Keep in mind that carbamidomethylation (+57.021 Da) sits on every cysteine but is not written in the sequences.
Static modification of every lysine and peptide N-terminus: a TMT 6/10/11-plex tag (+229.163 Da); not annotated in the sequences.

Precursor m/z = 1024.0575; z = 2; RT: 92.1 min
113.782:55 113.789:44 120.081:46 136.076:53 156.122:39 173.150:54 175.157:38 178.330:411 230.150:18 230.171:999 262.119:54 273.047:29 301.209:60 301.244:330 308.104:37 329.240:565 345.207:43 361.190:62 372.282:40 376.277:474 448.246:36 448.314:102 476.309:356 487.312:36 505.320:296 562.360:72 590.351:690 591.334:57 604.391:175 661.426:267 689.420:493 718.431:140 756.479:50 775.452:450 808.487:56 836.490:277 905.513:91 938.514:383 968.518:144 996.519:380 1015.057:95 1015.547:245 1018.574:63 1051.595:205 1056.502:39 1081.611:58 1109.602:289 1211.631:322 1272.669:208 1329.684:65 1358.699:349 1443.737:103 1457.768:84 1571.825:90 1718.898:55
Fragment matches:
- y1, 376.277
- y2, 505.320
- y3, 604.391
- y4, 718.431
- y5, 775.452
- y6, 938.514
- y7, 1051.595
- y8, 1211.631
- y9, 1358.699
- y10, 1457.768
- y11, 1571.825
- b1, 329.240
- b2, 476.309
- b3, 590.351
- b4, 689.420
- b5, 836.490
- b6, 996.519
- b7, 1109.602
- b8, 1272.669
- b9, 1329.684
- b10, 1443.737
- y2-H2O, 487.312
- a1, 301.244
- a2, 448.314
- a3, 562.360
- a4, 661.426
- a6, 968.518
- a7, 1081.611
- precursor-H2O^2+, 1015.057
- precursor-NH3^2+, 1015.547
- int(FN), 262.119
- int(FNV), 361.190
- F immonium, 120.081
- Y immonium, 136.076
- cleaved tag, 230.171
Rank 1: VFNVFCLYGNVEK (near certain)
Modified residues: only the fixed ones; Elemental formula: C90[13C]8H149N19[15N]2O24S; Calculated monoisotopic mass: 2046.1014 Da; Precursor mass error: -0.5 ppm; Explained intensity: 87%; Backbone bonds with an ion: 12 of 12; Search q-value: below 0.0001; Protein's organism: Homo sapiens; Measured neutral mass: 2046.100 Da; Residues whose order the peaks leave open: none

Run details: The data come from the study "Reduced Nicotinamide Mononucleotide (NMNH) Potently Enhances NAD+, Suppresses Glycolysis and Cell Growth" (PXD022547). Sampled organism(s): Homo sapiens. Experimental condition: material: cultured cells. The sample was digested using trypsin. Tandem mass spectra were obtained on Orbitrap Fusion Lumos by means of HCD fragmentation.